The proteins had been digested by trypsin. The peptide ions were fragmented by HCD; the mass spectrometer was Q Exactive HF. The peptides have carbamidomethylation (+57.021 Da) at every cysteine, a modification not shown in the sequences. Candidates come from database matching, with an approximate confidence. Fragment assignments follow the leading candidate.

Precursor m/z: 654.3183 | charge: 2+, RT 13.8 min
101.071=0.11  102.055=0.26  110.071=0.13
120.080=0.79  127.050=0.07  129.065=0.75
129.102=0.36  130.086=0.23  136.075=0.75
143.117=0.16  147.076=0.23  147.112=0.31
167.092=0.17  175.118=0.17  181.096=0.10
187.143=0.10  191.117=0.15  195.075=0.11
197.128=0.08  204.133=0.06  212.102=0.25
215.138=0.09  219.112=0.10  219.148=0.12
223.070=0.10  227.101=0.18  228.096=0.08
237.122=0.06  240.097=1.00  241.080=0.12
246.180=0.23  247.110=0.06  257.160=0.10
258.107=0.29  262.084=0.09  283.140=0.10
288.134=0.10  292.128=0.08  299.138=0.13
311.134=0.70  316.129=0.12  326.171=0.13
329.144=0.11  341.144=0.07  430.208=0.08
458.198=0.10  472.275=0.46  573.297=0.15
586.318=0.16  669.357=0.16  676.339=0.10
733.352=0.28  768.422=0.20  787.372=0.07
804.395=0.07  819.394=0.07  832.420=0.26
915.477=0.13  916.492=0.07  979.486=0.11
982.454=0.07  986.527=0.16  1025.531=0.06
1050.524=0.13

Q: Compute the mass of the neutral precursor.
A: 1306.622 Da, calculated as (m/z − 1.00728) × 2.

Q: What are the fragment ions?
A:
147.112: y1
246.180: y2
472.275: y4
586.318: y5
733.352: y6
832.420: y7
979.486: y8
1050.524: y9
258.107: b2
329.144: b3
129.102: y1-18
130.086: y1-17
669.357: y6-64
768.422: y7-64
986.527: y9-64
240.097: b2-18
241.080: b2-17
311.134: b3-18
458.198: b4-18
102.055: a1
191.117: internal-AF-28
212.102: internal-NP
219.112: internal-AF
227.101: internal-PE
247.110: internal-VM[Oxidation]
262.084: internal-M[Oxidation]N
326.171: internal-PEV
341.144: internal-NPE
101.071: imm(Q)
120.080: imm(F)

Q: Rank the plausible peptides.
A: EQAFVM[Oxidation]NPEVK
Confidence in the match: 99%
Next best: none close

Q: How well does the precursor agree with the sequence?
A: Against the calculated m/z of 654.3186, the error is -0.5 ppm.

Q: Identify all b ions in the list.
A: b2 and b3.